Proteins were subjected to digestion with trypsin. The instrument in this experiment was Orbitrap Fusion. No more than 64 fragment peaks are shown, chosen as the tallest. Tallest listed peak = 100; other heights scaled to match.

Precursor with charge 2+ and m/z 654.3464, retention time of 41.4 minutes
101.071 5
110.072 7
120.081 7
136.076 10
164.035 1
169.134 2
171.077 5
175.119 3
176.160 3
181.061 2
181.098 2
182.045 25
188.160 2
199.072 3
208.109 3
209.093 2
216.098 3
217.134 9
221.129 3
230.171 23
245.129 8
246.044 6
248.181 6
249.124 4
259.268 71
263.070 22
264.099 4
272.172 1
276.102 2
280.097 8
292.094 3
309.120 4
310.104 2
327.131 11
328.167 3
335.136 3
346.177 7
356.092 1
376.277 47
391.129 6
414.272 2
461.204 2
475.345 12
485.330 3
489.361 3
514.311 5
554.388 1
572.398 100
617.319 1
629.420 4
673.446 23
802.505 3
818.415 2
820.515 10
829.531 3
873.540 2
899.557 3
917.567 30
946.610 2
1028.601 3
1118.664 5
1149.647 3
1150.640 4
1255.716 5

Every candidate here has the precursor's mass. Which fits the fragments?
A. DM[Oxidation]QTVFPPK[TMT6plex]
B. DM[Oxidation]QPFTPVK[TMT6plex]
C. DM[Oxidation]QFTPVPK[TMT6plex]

DM[Oxidation]QPFTPVK[TMT6plex], candidate B.

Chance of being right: 99%
Fragment ions: imm. Q 101.071 | imm. F 120.081 | b2-64 199.072 | internal-PF-28 217.134 | internal-FT-28 221.129 | intact tag 230.171 | internal-PF 245.129 | internal-FT 249.124 | b2 263.070 | internal-M[Oxidation]Q 276.102 | b3-64 327.131 | internal-PFT-18 328.167 | internal-PFT 346.177 | y1 376.277 | b3 391.129 | y2 475.345 | y7-18^2+ 514.311 | y3-18 554.388 | y3 572.398 | y4 673.446 | y5-18 802.505 | y5 820.515 | y6-18 899.557 | y6 917.567 | y7-17 1028.601